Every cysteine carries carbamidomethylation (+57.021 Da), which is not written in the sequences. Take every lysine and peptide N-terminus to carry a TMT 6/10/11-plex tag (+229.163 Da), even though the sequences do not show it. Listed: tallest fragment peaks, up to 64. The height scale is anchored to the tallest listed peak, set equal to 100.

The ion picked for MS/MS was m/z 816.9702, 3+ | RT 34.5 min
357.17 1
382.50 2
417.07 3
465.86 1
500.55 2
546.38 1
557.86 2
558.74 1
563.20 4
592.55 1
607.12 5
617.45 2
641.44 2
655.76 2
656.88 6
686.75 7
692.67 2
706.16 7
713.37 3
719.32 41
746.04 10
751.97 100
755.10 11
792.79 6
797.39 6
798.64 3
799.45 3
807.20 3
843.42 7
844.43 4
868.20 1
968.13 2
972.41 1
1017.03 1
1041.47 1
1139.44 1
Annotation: {"y3": 417.07, "b9-H3PO4²⁺": 607.12, "y5": 617.45, "b9²⁺": 655.76, "y12-H3PO4²⁺": 746.04, "b11-H3PO4²⁺": 755.10, "y9-H3PO4": 1041.47, "y9": 1139.44}
Rank 1: GRGPPS(ph)S(ph)S(ph)DS(ph)EPEAELER - 0.90
Molecular formula: C84[13C]4H146N25[15N]O47P4 | Mass error: -0.0 ppm | Protein match: Hepatoma-derived growth factor-related protein 2 (HDGFL2, Q7Z4V5) | Position in protein: 390-407 | Species: Homo sapiens | Residues the ladder does not order: G1-D9, S10-E13, A14-E15, L16-R18

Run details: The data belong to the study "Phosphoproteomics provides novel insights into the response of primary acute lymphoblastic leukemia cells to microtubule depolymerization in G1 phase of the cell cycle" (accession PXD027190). The sample was obtained from Homo sapiens. Sample details: strain: ALL-5 primary acute lymphoblastic leukemia cells; material: cells (G1 phase, elutriated); health: acute lymphoblastic leukemia; medium: Iscove's Modified Dulbecco's Medium with supplements; extract: phosphopeptide enriched (TiO2 and Fe-NTA). Protease used: trypsin. Instrument used: Orbitrap Fusion Lumos. Fragments were measured at unit resolution, so match them within 0.5 m/z.